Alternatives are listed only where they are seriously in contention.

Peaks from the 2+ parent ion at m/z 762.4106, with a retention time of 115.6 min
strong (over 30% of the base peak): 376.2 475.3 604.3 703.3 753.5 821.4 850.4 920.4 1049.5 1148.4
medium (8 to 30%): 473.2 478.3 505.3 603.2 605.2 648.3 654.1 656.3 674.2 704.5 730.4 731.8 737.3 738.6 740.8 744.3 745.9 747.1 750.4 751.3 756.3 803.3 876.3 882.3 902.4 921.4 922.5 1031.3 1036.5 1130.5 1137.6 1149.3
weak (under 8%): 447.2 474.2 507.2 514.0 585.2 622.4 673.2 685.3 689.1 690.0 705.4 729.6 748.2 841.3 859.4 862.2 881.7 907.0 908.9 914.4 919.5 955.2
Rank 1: ASDLTDAFVEVK[TMT6plex]
P(correct): 0.99
Formula: C65[13C]4H111N14[15N]O23
Theoretical neutral mass: 1522.8082 Da
Intensity explained: 70%
Bonds covered: 8 of 11
Protein match: C2 domain-containing protein 5 (C2CD5, Q86YS7)
Residues: 21-32
Peaks accounted for: 604.3 y3; 703.3 y4; 376.2 y1; 1148.4 b11; 475.3 y2; 850.4 y5; 920.4 b9; 821.4 b8; 753.5 precursor-H2O(2+); 1049.5 b10; 1036.5 y7; 674.2 b7; 803.3 b8-H2O; 704.5 y4 iso1; 902.4 b9-H2O; 1130.5 b11-H2O; 1137.6 y8; 656.3 b7-H2O; 1031.3 b10-H2O; 605.2 y3 iso1; 603.2 b6; 1149.3 b11 iso1; 685.3 y4-H2O; 585.2 b6-H2O

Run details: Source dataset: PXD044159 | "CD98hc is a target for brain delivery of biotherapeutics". Species: Homo sapiens. Cleaved with trypsin. Acquired on Orbitrap Fusion with CID. Low-resolution MS/MS; allow 0.5 m/z on fragment masses.